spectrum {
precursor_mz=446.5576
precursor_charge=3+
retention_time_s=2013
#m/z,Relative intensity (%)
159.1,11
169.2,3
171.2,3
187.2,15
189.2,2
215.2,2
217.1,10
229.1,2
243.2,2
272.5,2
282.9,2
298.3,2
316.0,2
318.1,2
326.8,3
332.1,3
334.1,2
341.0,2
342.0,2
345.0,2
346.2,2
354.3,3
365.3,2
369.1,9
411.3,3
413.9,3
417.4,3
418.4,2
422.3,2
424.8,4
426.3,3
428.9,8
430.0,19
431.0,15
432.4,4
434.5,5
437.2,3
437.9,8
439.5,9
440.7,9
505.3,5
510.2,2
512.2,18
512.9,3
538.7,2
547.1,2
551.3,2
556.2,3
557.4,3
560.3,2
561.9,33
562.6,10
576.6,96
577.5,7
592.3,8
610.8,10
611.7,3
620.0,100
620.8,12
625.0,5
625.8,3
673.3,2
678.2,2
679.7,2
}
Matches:
1) VSEEWYNRVR	0.98
Elemental formula: C59H88N18O18
Calculated monoisotopic mass: 1336.6524 Da
Error: -1.1 ppm
Organism: Mus musculus
Residues the ladder does not order: E4-W5, Y6-R10
Explained peaks:
620.0 → y9²⁺
576.6 → y8²⁺
512.2 → y7²⁺
187.2 → b2
159.1 → Imm-W
610.8 → y9-H2O²⁺
440.7 → precursor-H2O³⁺
354.3 → y5²⁺

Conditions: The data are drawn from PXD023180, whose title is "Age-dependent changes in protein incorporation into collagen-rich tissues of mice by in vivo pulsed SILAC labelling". The sample was prepared from Mus musculus. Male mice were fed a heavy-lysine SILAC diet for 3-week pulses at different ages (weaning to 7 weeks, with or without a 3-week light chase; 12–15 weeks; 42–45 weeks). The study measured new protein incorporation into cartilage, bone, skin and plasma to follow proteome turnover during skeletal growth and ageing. Experimental condition: treatment: pulsed SILAC heavy lysine diet. The digestion used trypsin. Fragmentation = CID. The fragment scans are low resolution (about ±0.5 m/z).